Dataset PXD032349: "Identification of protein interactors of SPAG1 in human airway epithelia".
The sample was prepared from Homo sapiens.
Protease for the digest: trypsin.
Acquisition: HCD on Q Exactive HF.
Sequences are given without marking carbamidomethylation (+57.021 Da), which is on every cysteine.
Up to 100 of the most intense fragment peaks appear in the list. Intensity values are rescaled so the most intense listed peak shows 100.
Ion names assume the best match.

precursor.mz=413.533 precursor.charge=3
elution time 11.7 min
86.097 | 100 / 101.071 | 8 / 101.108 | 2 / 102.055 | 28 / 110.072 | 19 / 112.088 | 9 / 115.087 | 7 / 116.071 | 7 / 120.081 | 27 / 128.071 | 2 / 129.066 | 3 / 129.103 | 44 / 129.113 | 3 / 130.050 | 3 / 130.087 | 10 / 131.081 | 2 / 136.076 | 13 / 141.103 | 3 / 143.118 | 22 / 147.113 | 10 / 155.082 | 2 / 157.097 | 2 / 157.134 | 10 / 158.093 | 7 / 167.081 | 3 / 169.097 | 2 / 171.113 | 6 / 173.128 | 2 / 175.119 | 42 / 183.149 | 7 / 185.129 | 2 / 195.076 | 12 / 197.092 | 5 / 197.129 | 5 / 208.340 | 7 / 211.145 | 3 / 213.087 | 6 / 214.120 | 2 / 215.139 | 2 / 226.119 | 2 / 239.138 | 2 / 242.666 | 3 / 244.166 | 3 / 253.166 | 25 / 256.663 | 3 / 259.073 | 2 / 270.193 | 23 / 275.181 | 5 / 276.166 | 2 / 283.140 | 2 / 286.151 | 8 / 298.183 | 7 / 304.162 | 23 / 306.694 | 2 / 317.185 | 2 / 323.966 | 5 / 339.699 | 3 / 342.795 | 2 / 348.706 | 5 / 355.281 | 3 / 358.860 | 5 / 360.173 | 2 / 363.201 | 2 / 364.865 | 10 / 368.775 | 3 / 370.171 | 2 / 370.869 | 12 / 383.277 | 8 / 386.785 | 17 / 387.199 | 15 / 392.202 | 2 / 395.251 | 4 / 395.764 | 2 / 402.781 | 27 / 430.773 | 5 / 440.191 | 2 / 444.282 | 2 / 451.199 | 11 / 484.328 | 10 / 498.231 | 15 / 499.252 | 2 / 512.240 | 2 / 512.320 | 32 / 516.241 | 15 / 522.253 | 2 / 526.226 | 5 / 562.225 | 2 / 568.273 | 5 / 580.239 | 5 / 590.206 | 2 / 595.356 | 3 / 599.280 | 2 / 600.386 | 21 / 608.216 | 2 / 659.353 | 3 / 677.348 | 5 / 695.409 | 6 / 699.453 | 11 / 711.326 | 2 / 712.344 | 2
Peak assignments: 86.097 L/I immonium | 102.055 E immonium | 112.088 R-NH3 immonium | 129.113 R immonium | 158.093 y1-NH3 | 175.119 y1 | 253.166 b2-NH3 | 256.663 b4 2+ | 270.193 b2 | 286.151 y2-H2O | 304.162 y2 | 355.281 a3 | 383.277 b3 | 387.199 y3-CH4SO | 392.202 p-CH4SO 3+ | 451.199 y3 | 484.328 a4 | 512.320 b4 | 516.241 y4-CH4SO | 562.225 y4-H2O | 580.239 y4 | 595.356 b5-CH4SO | 659.353 b5
ID: LRLEM(ox)EM(ox)ER, 99%
Mods: oxidation on M5 and oxidation on M7
Chemical formula: C49H87N15O18S2
Calculated mass: 1237.5795 Da
Backbone bonds with an ion: 7 of 8
Source protein: Unconventional myosin-XVIIIa (MYO18A, Q92614)
Species: Homo sapiens
Precursor neutral mass: 1237.577 Da